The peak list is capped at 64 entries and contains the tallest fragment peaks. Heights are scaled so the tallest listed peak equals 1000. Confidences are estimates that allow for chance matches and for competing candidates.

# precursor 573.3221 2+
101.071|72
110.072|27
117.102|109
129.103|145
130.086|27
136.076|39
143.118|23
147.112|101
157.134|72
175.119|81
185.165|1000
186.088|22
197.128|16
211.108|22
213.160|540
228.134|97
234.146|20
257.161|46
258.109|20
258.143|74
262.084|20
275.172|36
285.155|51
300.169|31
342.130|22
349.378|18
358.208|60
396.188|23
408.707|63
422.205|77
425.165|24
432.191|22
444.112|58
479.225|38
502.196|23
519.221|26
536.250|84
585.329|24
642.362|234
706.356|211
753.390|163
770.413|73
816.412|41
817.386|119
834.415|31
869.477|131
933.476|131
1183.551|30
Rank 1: VIVQGLNM[Oxidation]QK - 99%
Calculated mass: 1144.6274 Da
Matched intensity: 69%
Bond coverage: 7 of 9
From protein: Large ribosomal subunit protein uL24 (rplX, A0A0B7H208)
Residues: 37-46
Labelled peaks:
mz,ion
101.071,Q immonium
129.103,y1-H2O+
130.086,y1-NH3+
147.112,y1+
185.165,a2+
186.088,int. QG
213.160,b2+
228.134,int. VQ
257.161,y2-H2O+
258.143,y2-NH3+
262.084,int. NM[Oxidation]
275.172,y2+
285.155,int. VQG
358.208,y3-CH4SO+
422.205,y3+
432.191,int. GLNM[Oxidation]
519.221,y4-NH3+
536.250,y4+
706.356,y6+
770.413,y7-CH4SO+
817.386,y7-NH3+
834.415,y7+
933.476,y8+

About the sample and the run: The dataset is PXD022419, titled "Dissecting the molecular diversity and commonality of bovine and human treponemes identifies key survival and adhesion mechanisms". Recorded for this sample: material: cell pellet. Protease: trypsin. Recorded on Q Exactive.